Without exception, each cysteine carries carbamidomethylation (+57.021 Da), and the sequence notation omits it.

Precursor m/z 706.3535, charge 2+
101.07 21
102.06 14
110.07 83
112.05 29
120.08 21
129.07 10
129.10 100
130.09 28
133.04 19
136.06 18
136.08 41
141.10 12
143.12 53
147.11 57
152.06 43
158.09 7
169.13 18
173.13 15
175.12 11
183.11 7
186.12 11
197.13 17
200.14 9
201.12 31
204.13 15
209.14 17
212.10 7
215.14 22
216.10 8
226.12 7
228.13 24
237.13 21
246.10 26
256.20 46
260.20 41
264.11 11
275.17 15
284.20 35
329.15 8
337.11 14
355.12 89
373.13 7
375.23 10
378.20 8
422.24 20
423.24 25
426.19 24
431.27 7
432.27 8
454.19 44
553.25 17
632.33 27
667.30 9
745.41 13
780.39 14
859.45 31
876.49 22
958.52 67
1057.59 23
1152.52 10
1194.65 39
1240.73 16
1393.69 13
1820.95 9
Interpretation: GCHVVNIGAEDLK
Certainty: 99%
PTMs: only the fixed ones
Theoretical neutral mass: 1410.6925 Da
Intensity explained: 51%
Bonds covered: 9 of 12
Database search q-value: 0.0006
Taxon: Mus musculus
Termini: one end was not made by the enzyme
What each peak is: {"129.10": "y1-18", "355.12": "b3", "110.07": "Imm-H", "958.52": "y9", "147.11": "y1", "454.19": "b4", "260.20": "y2", "1194.65": "y11", "859.45": "y8", "130.09": "y1-17", "632.33": "y6", "426.19": "a4", "1057.59": "y10", "133.04": "Imm-C(cam)", "553.25": "b5", "337.11": "b3-18", "102.06": "Imm-E", "780.39": "b7", "745.41": "y7", "1152.52": "b11", "375.23": "y3", "667.30": "b6", "373.13": "internal GAED"}

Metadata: The analysed material came from Mus musculus. Digestion of the proteins employed trypsin. Recorded on timsTOF. Charge deconvolution was applied to those fragments whose charge was readable.